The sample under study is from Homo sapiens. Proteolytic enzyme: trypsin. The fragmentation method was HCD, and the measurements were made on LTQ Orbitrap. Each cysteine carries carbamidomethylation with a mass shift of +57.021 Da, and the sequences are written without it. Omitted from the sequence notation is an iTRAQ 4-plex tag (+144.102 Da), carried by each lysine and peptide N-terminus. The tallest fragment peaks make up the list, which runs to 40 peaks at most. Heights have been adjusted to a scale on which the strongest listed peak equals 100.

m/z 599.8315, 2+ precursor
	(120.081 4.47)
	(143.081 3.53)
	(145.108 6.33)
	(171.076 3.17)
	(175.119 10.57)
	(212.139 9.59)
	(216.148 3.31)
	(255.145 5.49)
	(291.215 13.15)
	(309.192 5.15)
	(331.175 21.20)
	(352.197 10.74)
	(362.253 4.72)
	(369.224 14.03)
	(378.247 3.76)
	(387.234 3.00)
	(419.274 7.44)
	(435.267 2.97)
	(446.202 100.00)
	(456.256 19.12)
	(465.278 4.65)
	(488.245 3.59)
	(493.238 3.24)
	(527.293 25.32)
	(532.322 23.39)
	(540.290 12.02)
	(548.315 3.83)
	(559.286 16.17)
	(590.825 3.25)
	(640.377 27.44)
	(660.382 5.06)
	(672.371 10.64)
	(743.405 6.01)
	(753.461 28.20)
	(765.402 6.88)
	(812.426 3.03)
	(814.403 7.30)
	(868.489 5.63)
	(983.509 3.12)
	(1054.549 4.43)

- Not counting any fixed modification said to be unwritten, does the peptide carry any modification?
  Nope.

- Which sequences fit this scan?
  ADDILASPPR (0.99)

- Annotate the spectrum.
  446.202 [b3], 753.461 [y7], 640.377 [y6], 527.293 [y5], 331.175 [b2], 456.256 [y4], 559.286 [b4], 369.224 [y3], 352.197 [y3-NH3], 672.371 [b5], 175.119 [y1], 145.108 [tag ion], 743.405 [b6], 868.489 [y8], 255.145 [y2-NH3], 216.148 [b1], 590.825 [prec-H2O^2], 983.509 [y9], 812.426 [b7-H2O]

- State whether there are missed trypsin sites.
  None present.

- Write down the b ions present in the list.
  b1, b2, b3, b4, b5 and b6.